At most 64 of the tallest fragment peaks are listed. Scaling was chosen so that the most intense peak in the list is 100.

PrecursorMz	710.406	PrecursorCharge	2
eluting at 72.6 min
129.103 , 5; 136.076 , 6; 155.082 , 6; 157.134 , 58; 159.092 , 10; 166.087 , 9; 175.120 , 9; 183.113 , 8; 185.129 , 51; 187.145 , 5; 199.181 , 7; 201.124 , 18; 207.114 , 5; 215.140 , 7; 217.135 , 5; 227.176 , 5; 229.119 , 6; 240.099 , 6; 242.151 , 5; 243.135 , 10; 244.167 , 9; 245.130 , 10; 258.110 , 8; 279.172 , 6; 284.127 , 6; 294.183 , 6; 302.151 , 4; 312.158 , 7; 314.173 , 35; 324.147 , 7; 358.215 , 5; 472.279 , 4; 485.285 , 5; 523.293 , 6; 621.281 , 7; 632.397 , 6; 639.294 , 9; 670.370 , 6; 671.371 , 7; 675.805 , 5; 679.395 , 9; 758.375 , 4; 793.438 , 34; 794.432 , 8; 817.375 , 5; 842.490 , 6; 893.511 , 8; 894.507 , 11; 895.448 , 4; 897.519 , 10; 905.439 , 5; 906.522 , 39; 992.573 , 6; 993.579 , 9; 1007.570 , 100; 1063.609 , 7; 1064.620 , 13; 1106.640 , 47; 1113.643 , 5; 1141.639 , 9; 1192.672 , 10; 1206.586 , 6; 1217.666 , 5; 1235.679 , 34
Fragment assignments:
m/z 166.09: y1
m/z 279.17: y2
m/z 523.29: y4
m/z 679.40: y5
m/z 793.44: y6
m/z 906.52: y7
m/z 1007.57: y8
m/z 1106.64: y9
m/z 1235.68: y10
m/z 185.13: b2
m/z 314.17: b3
m/z 897.52: b8
m/z 1141.64: b10
m/z 1217.67: y10-H2O
m/z 157.13: a2
m/z 1113.64: a10
m/z 183.11: int. VT-H2O
m/z 187.15: int. TL-CO
m/z 201.12: int. VT
m/z 215.14: int. TL
m/z 217.14: int. PF-CO
m/z 229.12: int. EV
m/z 243.14: int. LE
m/z 245.13: int. PF
m/z 358.22: int. PFL
m/z 485.29: int. TLNR
Plausible peptides: {"ALEVTLNRPFLF": "99%"}
Modifications: none
Monoisotopic mass: 1418.7922 Da
Intensity explained: 68%
From protein: Angiotensinogen (AGT, A0A6J2D9B9)
Position in protein: 443-454
Termini: one end was not made by the enzyme

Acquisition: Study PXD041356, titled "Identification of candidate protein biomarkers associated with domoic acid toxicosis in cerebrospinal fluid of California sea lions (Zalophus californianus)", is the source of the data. Sample species: Zalophus californianus. Proteomics of cerebrospinal fluid from stranded California sea lions to find candidate biomarkers of domoic acid toxicosis. Animals were grouped as acute toxicosis (n=8), chronic toxicosis (n=19) or no toxicosis (n=13), with 40 post-mortem CSF samples analysed label-free. Sample details: material: cerebrospinal fluid; setting: stranded animals in rehabilitation, collected post-mortem. The protease used was trypsin. MS instrument: Orbitrap Fusion Lumos.